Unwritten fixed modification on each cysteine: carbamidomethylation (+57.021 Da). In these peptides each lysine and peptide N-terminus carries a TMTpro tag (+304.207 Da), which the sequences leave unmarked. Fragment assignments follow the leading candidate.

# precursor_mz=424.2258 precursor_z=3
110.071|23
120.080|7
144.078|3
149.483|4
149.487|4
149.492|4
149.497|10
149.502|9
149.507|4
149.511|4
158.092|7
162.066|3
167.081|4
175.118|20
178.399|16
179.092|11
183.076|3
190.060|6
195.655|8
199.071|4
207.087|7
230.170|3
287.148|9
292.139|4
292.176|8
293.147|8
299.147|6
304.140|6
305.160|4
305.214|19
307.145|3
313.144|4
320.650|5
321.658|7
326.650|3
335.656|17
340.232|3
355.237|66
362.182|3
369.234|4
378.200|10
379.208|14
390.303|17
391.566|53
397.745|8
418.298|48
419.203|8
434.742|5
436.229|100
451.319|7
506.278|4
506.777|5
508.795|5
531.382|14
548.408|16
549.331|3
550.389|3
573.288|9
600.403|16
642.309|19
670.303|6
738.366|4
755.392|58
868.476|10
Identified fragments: 110.07 = H immonium | 120.08 = F immonium | 158.09 = y1-NH3+ | 175.12 = y1+ | 287.15 = y5++ | 305.16 = y2-NH3+ | 305.21 = tag ion | 321.66 = y6-H3PO4++ | 362.18 = y3-NH3+ | 369.23 = b4-H3PO4++ | 378.20 = y7-H3PO4++ | 379.21 = y3+ | 390.30 = a1+ | 391.57 = precursor-H3PO4+++ | 397.75 = b5-H3PO4++ | 418.30 = b1+ | 419.20 = y4-NH3+ | 436.23 = y4+ | 531.38 = b2+ | 573.29 = y5+ | 600.40 = b3-H3PO4+ | 642.31 = y6-H3PO4+ | 755.39 = y7-H3PO4+
Top candidate: ILS[Phospho]HGGFR - near certain
PTMs: phosphorylation on S3 | Elemental formula: C48[13C]7H89N14[15N]2O16P | Calculated mass: 1269.6556 Da | Explained intensity: 61% | Bonds covered: 6 of 7 | Precursor neutral mass: 1269.656 Da

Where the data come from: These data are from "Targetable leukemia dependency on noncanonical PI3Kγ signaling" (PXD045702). Organism of origin: Homo sapiens. Proteolysis: trypsin. The mass spectrometer used was Orbitrap Fusion Lumos, with HCD as the fragmentation method.